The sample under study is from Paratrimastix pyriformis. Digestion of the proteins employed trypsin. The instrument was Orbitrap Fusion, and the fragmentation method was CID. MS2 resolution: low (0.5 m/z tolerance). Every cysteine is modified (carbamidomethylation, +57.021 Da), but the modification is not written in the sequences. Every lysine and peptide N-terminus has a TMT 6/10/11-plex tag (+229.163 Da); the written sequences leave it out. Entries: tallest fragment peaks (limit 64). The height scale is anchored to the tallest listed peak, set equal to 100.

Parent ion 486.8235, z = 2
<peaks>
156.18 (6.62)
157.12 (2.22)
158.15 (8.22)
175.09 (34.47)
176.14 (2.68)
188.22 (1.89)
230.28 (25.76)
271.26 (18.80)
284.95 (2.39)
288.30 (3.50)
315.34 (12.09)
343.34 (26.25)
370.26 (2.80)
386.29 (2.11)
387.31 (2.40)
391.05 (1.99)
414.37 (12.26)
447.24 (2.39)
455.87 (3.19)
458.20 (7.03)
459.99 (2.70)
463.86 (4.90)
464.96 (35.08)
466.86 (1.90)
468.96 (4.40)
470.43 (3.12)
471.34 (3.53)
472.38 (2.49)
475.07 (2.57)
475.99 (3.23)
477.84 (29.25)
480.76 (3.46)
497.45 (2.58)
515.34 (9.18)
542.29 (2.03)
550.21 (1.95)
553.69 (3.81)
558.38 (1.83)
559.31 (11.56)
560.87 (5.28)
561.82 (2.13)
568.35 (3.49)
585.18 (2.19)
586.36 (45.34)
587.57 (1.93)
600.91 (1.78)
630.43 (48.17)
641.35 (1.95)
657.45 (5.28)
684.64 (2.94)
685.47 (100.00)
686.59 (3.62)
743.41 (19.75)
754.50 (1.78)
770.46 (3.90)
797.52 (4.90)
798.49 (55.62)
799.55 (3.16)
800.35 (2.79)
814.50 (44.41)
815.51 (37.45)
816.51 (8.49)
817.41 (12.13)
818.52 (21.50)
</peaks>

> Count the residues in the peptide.
7 amino acid residues.

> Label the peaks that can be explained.
y1: 175.09
y2: 288.30
y3: 387.31
y5: 559.31
y6: 630.43
b1: 343.34
b2: 414.37
b3: 515.34
b4: 586.36
b5: 685.47
b6: 798.49
y1-NH3: 158.15
y3-NH3: 370.26
y5-NH3: 542.29
b3-H2O: 497.45
b4-H2O: 568.35
a1: 315.34
a2: 386.29
a5: 657.45
y2-NH3 or y5-H2O++: 271.26
precursor-H2O++: 477.84
b5 13C: 686.59
b6 13C: 799.55

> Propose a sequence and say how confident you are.
LATAVLR (99%)

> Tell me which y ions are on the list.
y1, y2, y3, y5 and y6.